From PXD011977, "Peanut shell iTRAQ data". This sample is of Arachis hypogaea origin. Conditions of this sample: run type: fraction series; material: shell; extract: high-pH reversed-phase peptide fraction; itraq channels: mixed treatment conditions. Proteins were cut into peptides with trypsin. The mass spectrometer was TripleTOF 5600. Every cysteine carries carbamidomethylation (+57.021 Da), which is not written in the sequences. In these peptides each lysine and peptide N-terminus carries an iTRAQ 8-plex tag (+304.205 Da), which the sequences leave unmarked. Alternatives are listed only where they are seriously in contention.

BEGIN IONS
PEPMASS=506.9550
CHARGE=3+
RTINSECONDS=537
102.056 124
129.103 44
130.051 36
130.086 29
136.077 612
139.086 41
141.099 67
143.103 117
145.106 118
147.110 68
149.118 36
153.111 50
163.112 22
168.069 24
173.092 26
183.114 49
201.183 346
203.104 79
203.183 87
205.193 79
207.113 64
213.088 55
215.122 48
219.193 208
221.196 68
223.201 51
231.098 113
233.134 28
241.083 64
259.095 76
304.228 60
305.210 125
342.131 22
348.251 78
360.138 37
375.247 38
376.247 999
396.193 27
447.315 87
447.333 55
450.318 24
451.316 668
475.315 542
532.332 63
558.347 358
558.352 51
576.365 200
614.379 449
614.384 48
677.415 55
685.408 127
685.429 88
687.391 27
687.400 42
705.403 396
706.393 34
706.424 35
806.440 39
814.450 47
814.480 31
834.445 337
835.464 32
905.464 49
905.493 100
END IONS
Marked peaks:
451.316: y1 +K
614.379: y2 +Y
685.408: y3 +A
814.450: y4 +E
376.247: b1 +A
475.315: b2 +V
576.365: b3 +T
705.403: b4 +E
834.445: b5 +E
905.493: b6 +A
558.352: b3-H2O
687.400: b4-H2O
348.251: a1
447.315: a2
203.104: internal-TE-CO
213.088: internal-TE-H2O
231.098: internal-TE
360.138: internal-TEE
102.056: imm E
136.077: imm Y
305.210: intact tag
Ranked matches:
1. AVTEEAYK, very strong, 99%
PTMs: only the fixed ones
Theoretical neutral mass: 1517.8551 Da
Matched intensity: 64%
Bonds covered: 7 of 7
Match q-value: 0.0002
Neutral mass: 1517.843 Da